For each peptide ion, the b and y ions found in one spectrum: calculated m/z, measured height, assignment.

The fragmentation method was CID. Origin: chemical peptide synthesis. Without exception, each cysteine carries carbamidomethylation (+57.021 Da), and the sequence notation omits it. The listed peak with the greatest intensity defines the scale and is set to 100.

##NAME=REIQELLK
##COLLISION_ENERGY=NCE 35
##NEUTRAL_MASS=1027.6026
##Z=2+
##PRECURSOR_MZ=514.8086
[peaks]
147.113|4 (y1)
260.197|17 (y2)
264.150|2 (b4 2+)
286.151|3 (b2)
328.672|7 (b5 2+)
372.237|1 (y6 2+)
373.281|20 (y3)
385.214|4 (b6 2+)
399.235|6 (b3)
436.758|1 (y7 2+)
441.756|1 (b7 2+)
502.324|4 (y4)
527.294|10 (b4)
630.382|2 (y5)
656.336|85 (b5)
743.466|4 (y6)
769.420|92 (b6)
872.509|4 (y7)
882.504|100 (b7)
$$$$

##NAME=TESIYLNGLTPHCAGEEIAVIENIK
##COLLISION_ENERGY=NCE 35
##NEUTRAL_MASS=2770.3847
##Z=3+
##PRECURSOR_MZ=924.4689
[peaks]
260.197|1 (y2)
318.130|6 (b3)
358.221|1 (y6 2+)
374.240|8 (y3)
431.214|4 (b4)
503.282|17 (y4)
514.803|1 (y9 2+)
594.277|7 (b5)
616.366|35 (y5)
643.354|1 (y12 2+)
707.361|9 (b6)
715.435|38 (y6)
723.369|2 (y13 2+)
743.853|13 (b13 2+)
779.372|2 (b14 2+)
786.472|63 (y7)
791.898|100 (y14 2+)
807.883|4 (b15 2+)
821.404|7 (b7)
872.404|8 (b16 2+)
878.425|10 (b8)
899.556|18 (y8)
936.925|7 (b17 2+)
947.491|19 (y17 2+)
976.001|66 (y18 2+)
991.509|29 (b9)
1028.599|23 (y9)
1028.986|23 (b19 2+)
1092.557|28 (b10)
1157.641|3 (y10)
1214.663|12 (y11)
1256.605|2 (b23 2+)
1285.700|5 (y12)
1313.147|4 (b24 2+)
1326.669|2 (b12)
1335.676|1 (y24 2+)
1445.730|4 (y13)
1557.737|1 (b14)
1679.842|5 (y15)
1780.890|1 (y16)
1872.843|1 (b17)
1985.927|1 (b18)
$$$$

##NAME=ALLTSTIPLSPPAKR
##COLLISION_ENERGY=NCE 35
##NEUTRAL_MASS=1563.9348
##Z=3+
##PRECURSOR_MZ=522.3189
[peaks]
175.119|1 (y1)
185.128|6 (b2)
236.156|1 (y4 2+)
284.682|2 (y5 2+)
298.213|4 (b3)
303.214|1 (y2)
328.198|1 (y6 2+)
374.251|1 (y3)
384.740|1 (y7 2+)
399.260|3 (b4)
433.266|4 (y8 2+)
471.304|1 (y4)
486.292|2 (b5)
489.808|3 (y9 2+)
540.332|4 (y10 2+)
568.357|1 (y5)
583.848|20 (y11 2+)
587.340|1 (b6)
634.372|31 (y12 2+)
655.389|1 (y6)
690.914|100 (y13 2+)
695.919|1 (b14 2+)
700.424|1 (b7)
747.456|1 (y14 2+)
768.473|1 (y7)
865.525|1 (y8)
910.561|1 (b9)
997.593|1 (b10)
1079.657|1 (y10)
1267.737|1 (y12)
$$$$

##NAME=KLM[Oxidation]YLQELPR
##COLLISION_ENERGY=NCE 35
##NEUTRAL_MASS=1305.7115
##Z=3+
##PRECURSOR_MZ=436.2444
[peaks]
136.589|2 (y2 2+)
175.119|3 (y1)
193.132|1 (y3 2+)
195.114|1 (b3 2+)
242.186|4 (b2)
257.653|6 (y4 2+)
272.172|34 (y2)
321.682|23 (y5 2+)
333.188|37 (b5 2+)
378.224|3 (y6 2+)
385.256|33 (y3)
389.222|19 (b3)
397.217|65 (b6 2+)
459.756|16 (y7 2+)
461.739|26 (b7 2+)
514.298|100 (y4)
518.281|25 (b8 2+)
533.273|2 (y8 2+)
552.285|33 (b4)
566.807|2 (b9 2+)
589.816|3 (y9 2+)
642.357|26 (y5)
665.369|38 (b5)
755.441|1 (y6)
793.428|7 (b6)
922.470|6 (b7)
1035.554|1 (b8)
$$$$

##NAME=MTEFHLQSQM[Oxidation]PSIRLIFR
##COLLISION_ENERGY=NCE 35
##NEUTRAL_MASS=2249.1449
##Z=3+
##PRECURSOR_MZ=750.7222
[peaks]
218.139|1 (y3 2+)
233.095|2 (b2)
274.681|4 (y4 2+)
322.187|2 (y2)
323.636|2 (b5 2+)
362.138|7 (b3)
380.178|6 (b6 2+)
435.271|5 (y3)
444.208|1 (b7 2+)
501.316|24 (y8 2+)
509.206|6 (b4)
548.355|8 (y4)
574.834|6 (y9 2+)
625.271|6 (b10 2+)
638.863|11 (y10 2+)
646.265|45 (b5)
673.797|43 (b11 2+)
682.379|43 (y11 2+)
704.457|11 (y5)
717.313|15 (b12 2+)
759.349|15 (b6)
773.855|4 (b13 2+)
802.951|100 (y13 2+)
817.541|8 (y6)
851.906|4 (b14 2+)
871.480|73 (y14 2+)
887.408|22 (b7)
945.014|33 (y15 2+)
974.440|7 (b8)
1001.625|6 (y8)
1009.536|25 (y16 2+)
1060.059|8 (y17 2+)
1102.499|5 (b9)
1148.661|3 (y9)
1249.534|7 (b10)
1276.719|1 (y10)
1346.587|1 (b11)
$$$$

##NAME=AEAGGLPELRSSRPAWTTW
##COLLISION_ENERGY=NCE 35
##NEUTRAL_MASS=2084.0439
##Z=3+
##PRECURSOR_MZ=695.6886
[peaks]
201.087|1 (b2)
205.097|1 (y1)
272.124|1 (b3)
306.145|1 (y2)
329.146|1 (b4)
386.167|1 (b5)
407.193|1 (y3)
459.235|1 (y7 2+)
499.251|3 (b6)
541.285|1 (b11 2+)
546.267|1 (y9 2+)
584.801|1 (b12 2+)
593.272|2 (y4)
596.304|1 (b7)
624.318|2 (y10 2+)
664.309|1 (y5)
680.860|5 (y11 2+)
711.378|1 (b14 2+)
725.346|1 (b8)
745.381|1 (y12 2+)
746.897|1 (b15 2+)
761.362|1 (y6)
793.907|27 (y13 2+)
838.430|1 (b9)
839.937|6 (b16 2+)
850.449|5 (y14 2+)
878.960|11 (y15 2+)
890.460|11 (b17 2+)
907.471|31 (y16 2+)
917.463|1 (y7)
940.984|29 (b18 2+)
942.989|100 (y17 2+)
994.532|1 (b10)
1004.495|1 (y8)
1007.511|1 (y18 2+)
1081.564|1 (b11)
1091.527|1 (y9)
1168.596|1 (b12)
1247.628|1 (y10)
1324.697|1 (b13)
1489.755|1 (y12)
$$$$

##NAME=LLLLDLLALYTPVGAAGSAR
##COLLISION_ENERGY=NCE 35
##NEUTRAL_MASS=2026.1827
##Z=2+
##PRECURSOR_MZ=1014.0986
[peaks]
333.188|1 (y3)
340.259|2 (b3)
390.210|3 (y4)
443.741|1 (y10 2+)
453.344|2 (b4)
461.247|5 (y5)
525.272|2 (y11 2+)
532.284|3 (y6)
568.370|3 (b5)
589.305|9 (y7)
617.333|2 (y13 2+)
681.455|10 (b6)
688.374|2 (y8)
730.417|1 (y15 2+)
785.426|100 (y9)
794.539|11 (b7)
844.473|5 (y17 2+)
865.576|50 (b8)
886.474|96 (y10)
957.557|6 (y19 2+)
978.660|52 (b9)
1049.537|80 (y11)
1141.723|47 (b10)
1162.621|28 (y12)
1233.659|21 (y13)
1242.771|43 (b11)
1339.824|1 (b12)
1346.743|6 (y14)
1438.892|4 (b13)
1459.827|3 (y15)
1495.913|2 (b14)
1566.951|4 (b15)
1574.854|1 (y16)
1637.988|4 (b16)
1695.009|1 (b17)
1782.041|2 (b18)
1801.022|1 (y18)
1853.078|1 (b19)
$$$$

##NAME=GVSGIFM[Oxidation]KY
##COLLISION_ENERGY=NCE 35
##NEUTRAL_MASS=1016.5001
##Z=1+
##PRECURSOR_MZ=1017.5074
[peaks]
301.151|1 (b4)
310.176|8 (y2)
414.235|12 (b5)
457.212|33 (y3)
561.303|40 (b6)
604.280|74 (y4)
708.339|59 (b7)
717.364|6 (y5)
774.385|35 (y6)
836.433|82 (b8)
861.417|100 (y7)
960.486|2 (y8)
$$$$

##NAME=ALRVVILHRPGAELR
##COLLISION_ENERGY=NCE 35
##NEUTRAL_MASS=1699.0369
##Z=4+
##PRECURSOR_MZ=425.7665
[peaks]
171.118|1 (b3 2+)
175.119|4 (y1)
185.128|2 (b2)
209.126|1 (y3 2+)
220.653|2 (b4 2+)
270.187|5 (b5 2+)
273.156|1 (y5 2+)
288.203|14 (y2)
301.536|2 (b8 3+)
312.510|35 (y8 3+)
321.682|3 (y6 2+)
341.230|6 (b3)
350.205|30 (y9 3+)
383.271|3 (b7 2+)
399.733|13 (y7 2+)
417.246|33 (y3)
420.923|1 (y11 3+)
440.298|7 (b4)
451.800|2 (b8 2+)
453.945|1 (y12 3+)
468.262|100 (y8 2+)
471.621|6 (b13 3+)
488.283|1 (y4)
505.979|9 (y13 3+)
509.316|3 (b14 3+)
524.804|81 (y9 2+)
529.851|5 (b9 2+)
539.366|42 (b5)
543.674|15 (y14 3+)
545.304|2 (y5)
578.377|1 (b10 2+)
581.346|28 (y10 2+)
606.888|1 (b11 2+)
642.357|6 (y6)
642.407|6 (b12 2+)
652.450|31 (b6)
680.415|1 (y12 2+)
706.928|1 (b13 2+)
758.465|1 (y13 2+)
763.470|1 (b14 2+)
765.535|4 (b7)
798.458|1 (y7)
815.007|1 (y14 2+)
1058.695|1 (b9)
$$$$

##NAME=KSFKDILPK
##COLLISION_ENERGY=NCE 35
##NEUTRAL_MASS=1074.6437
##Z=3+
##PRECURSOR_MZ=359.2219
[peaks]
108.571|1 (b2 2+)
122.586|1 (y2 2+)
147.113|10 (y1)
179.128|1 (y3 2+)
182.105|1 (b3 2+)
216.134|1 (b2)
235.670|3 (y4 2+)
244.166|29 (y2)
246.152|5 (b4 2+)
293.184|8 (y5 2+)
303.666|14 (b5 2+)
357.231|3 (y6 2+)
357.250|3 (y3)
360.208|1 (b6 2+)
363.203|2 (b3)
416.750|9 (b7 2+)
430.766|10 (y7 2+)
465.276|20 (b8 2+)
470.334|20 (y4)
474.282|100 (y8 2+)
491.298|10 (b4)
585.361|13 (y5)
606.325|1 (b5)
713.456|2 (y6)
719.409|1 (b6)
832.493|1 (b7)
$$$$

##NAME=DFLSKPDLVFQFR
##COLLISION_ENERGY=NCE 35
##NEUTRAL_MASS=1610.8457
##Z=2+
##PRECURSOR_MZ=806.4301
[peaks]
263.103|5 (b2)
322.187|1 (y2)
376.187|5 (b3)
402.200|1 (b7 2+)
405.237|1 (y6 2+)
450.246|1 (y3)
462.751|1 (y7 2+)
463.219|7 (b4)
508.277|1 (b9 2+)
511.277|1 (y8 2+)
575.324|4 (y9 2+)
591.314|1 (b5)
597.314|7 (y4)
618.840|6 (y10 2+)
645.840|1 (b11 2+)
675.382|7 (y11 2+)
688.366|1 (b6)
696.383|4 (y5)
719.374|1 (b12 2+)
809.467|6 (y6)
916.477|1 (b8)
924.494|3 (y7)
1015.546|2 (b9)
1021.547|100 (y8)
1149.641|6 (y9)
1162.614|1 (b10)
1236.674|8 (y10)
1290.673|1 (b11)
1349.758|1 (y11)
1437.741|1 (b12)
1496.826|1 (y12)
$$$$

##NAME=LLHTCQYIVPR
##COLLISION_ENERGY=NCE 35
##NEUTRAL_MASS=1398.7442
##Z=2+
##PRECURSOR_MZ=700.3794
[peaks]
227.175|2 (b2)
272.172|18 (y2)
313.160|2 (b5 2+)
324.197|2 (y5 2+)
364.234|6 (b3)
371.240|14 (y3)
377.189|1 (b6 2+)
388.227|2 (y6 2+)
465.282|4 (b4)
468.242|1 (y7 2+)
484.324|6 (y4)
515.263|1 (b8 2+)
518.766|2 (y8 2+)
564.797|1 (b9 2+)
587.295|100 (y9 2+)
613.324|6 (b10 2+)
625.313|6 (b5)
643.837|8 (y10 2+)
647.388|15 (y5)
753.371|2 (b6)
775.446|8 (y6)
916.435|6 (b7)
935.477|16 (y7)
1029.519|20 (b8)
1036.524|37 (y8)
1128.587|25 (b9)
1173.583|6 (y9)
1225.640|4 (b10)
1286.667|1 (y10)
$$$$

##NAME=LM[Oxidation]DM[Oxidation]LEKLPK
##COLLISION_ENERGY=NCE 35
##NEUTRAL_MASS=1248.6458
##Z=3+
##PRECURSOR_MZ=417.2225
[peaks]
147.113|2 (y1)
179.128|1 (y3 2+)
243.176|3 (y4 2+)
244.166|12 (y2)
261.127|5 (b2)
307.697|1 (y5 2+)
357.250|4 (y3)
364.239|1 (y6 2+)
376.154|7 (b3)
437.757|17 (y7 2+)
447.209|1 (b7 2+)
485.345|7 (y4)
495.270|100 (y8 2+)
503.751|4 (b8 2+)
523.189|6 (b4)
552.277|5 (b9 2+)
568.788|53 (y9 2+)
614.387|3 (y5)
636.273|4 (b5)
727.471|1 (y6)
765.316|2 (b6)
874.507|1 (y7)
893.411|4 (b7)
989.534|1 (y8)
1006.495|2 (b8)
$$$$

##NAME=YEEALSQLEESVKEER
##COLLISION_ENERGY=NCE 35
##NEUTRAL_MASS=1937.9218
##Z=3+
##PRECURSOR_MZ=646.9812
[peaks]
217.106|1 (y3 2+)
281.153|1 (y4 2+)
293.113|12 (b2)
304.162|2 (y2)
374.203|1 (y6 2+)
422.156|4 (b3)
433.204|1 (y3)
438.725|1 (y7 2+)
493.193|4 (b4)
503.246|1 (y8 2+)
559.788|3 (y9 2+)
561.299|3 (y4)
606.277|5 (b5)
623.817|4 (y10 2+)
660.367|1 (y5)
667.333|38 (y11 2+)
693.309|1 (b6)
723.875|26 (y12 2+)
747.400|3 (y6)
753.870|1 (b13 2+)
759.394|30 (y13 2+)
818.391|2 (b14 2+)
821.368|1 (b7)
823.915|100 (y14 2+)
876.442|1 (y7)
888.437|9 (y15 2+)
934.452|1 (b8)
1005.485|1 (y8)
1063.494|1 (b9)
1118.569|1 (y9)
1192.537|1 (b10)
1246.627|1 (y10)
1333.659|1 (y11)
1378.637|1 (b12)
$$$$